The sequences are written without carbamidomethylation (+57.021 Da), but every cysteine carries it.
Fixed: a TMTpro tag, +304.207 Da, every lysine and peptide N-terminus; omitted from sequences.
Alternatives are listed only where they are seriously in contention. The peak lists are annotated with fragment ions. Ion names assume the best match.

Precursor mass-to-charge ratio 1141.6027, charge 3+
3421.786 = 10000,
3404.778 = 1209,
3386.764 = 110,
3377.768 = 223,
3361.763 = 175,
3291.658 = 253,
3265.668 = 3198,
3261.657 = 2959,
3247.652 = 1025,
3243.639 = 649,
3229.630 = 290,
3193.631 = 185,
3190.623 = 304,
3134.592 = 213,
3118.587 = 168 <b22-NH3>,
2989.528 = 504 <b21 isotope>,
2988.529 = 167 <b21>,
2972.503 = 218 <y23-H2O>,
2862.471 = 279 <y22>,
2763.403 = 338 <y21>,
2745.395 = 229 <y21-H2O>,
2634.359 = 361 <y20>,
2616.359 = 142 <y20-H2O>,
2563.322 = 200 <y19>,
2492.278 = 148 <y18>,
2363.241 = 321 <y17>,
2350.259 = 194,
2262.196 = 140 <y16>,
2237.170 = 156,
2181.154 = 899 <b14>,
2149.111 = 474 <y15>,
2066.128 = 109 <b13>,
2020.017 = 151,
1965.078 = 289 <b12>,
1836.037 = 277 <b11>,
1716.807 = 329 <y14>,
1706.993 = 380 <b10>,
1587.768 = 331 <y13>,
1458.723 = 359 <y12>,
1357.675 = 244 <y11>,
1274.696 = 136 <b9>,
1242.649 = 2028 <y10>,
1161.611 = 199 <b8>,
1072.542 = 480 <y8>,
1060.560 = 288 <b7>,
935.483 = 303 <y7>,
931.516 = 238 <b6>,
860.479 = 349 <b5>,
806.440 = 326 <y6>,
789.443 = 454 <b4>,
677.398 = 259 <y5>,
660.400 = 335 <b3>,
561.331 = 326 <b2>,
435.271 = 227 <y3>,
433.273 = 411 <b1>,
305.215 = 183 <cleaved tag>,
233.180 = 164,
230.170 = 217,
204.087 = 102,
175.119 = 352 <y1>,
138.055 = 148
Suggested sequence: QQVEAAETIKEETDGLHEELEFIR
Confidence: secure
Modifications: only the fixed ones; Monoisotopic mass: 3421.7862 Da; Precursor mass error: +0.0 ppm; Explained intensity: 39%; Bond coverage: 20 of 23; Protein match: Microtubule-actin cross-linking factor 1 (Macf1, D3ZHV2); Residues: 4084-4107; Species: Rattus norvegicus; Order not shown by the fragments: G15-L16, L20-E21, F22-I23

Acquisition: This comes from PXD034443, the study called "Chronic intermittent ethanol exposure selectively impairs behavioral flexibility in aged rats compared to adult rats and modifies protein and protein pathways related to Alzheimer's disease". Origin (species): Rattus norvegicus. The sample: material: hippocampus; time: aged (70 weeks old at start); tmt mix: ethanol gavage and water gavage rats; fraction: 11. Proteolytic enzyme: trypsin. Analysis was carried out on Q Exactive HF.